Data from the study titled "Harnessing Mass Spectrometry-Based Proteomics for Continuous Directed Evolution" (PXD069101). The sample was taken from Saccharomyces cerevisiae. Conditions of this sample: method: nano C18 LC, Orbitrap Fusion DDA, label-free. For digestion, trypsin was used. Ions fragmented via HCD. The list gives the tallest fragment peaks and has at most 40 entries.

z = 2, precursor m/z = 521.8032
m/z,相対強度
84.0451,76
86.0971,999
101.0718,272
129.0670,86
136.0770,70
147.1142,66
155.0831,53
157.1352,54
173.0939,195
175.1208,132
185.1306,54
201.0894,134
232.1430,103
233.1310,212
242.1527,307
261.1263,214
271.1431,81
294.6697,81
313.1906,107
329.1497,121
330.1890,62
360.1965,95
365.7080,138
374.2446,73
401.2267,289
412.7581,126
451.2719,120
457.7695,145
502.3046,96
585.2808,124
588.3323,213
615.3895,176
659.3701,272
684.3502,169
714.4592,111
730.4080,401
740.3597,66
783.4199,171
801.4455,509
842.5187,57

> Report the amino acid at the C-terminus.
Lysine (K)

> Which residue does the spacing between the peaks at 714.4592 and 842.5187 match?
Observed difference: 128.0595. Matching residue: glutamine (Q). Residue mass: 128.0586.

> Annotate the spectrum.
84.0451,imm. E-H2O
86.0971,imm. L/I
101.0718,imm. Q
147.1142,y1
173.0939,a2
201.0894,b2
329.1497,b3
374.2446,y3
502.3046,y4
615.3895,y5
714.4592,y6
842.5187,y7

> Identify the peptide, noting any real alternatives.
AEQVIQNIK (prob. 0.95)

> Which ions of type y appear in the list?
y1, y3, y4, y5, y6 and y7.

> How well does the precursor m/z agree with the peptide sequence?
Compared with the calculated m/z (521.7982), the error amounts to +9.6 ppm.

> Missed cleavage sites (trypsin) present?
Missed cleavages: none.